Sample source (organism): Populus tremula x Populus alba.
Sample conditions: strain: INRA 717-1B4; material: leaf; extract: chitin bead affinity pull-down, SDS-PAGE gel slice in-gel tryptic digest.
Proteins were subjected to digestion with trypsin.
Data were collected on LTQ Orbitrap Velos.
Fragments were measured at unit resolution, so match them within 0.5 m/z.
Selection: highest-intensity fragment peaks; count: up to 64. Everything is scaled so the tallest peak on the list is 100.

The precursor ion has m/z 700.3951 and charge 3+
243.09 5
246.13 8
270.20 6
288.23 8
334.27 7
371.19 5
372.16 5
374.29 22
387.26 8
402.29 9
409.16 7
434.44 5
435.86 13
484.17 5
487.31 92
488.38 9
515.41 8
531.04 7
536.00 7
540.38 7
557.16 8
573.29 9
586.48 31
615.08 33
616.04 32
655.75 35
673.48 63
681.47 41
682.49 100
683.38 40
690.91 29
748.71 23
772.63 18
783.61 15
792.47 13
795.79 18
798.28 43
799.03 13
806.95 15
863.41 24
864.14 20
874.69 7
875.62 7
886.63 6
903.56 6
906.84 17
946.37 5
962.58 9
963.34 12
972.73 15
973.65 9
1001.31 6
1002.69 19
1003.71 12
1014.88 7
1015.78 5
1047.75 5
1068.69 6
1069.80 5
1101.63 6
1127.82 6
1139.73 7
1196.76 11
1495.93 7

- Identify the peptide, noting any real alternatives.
  LSSPPSLTGSSISLVSVIQAR
Estimated probability: 0.99

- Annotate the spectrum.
  b7 at 682.49 | y4 at 487.31 | y6 at 673.48 | b17-H2O++ at 798.28 | b7 isotope at 683.38 | b14-H2O++ at 655.75 | y5 at 586.48 | b18++ at 863.41 | b16-H2O++ at 748.71 | y3 at 374.29 | y7 at 772.63 | y18++ at 906.84 | y9 at 972.73 | b17++ at 806.95 | b8 at 783.61 | b20++ at 963.34 | b13-H2O at 1196.76 | y4 isotope at 488.38 | y9 isotope at 973.65 | y2 at 246.13 | b3 at 288.23 | b16-H2O at 1495.93 | b12 at 1127.82 | b3-H2O at 270.20

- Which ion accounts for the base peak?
  m/z 682.49 is assigned as b7, that is, the first 7 residues (LSSPPSL), charge 1+.

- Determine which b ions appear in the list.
  b3, b7, b8, b12, b17, b18 and b20.

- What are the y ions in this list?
  y2, y3, y4, y5, y6, y7, y9 and y18.

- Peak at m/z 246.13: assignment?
  Peak m/z 246.13 -> y2: the last 2 residues (AR), charge 1+.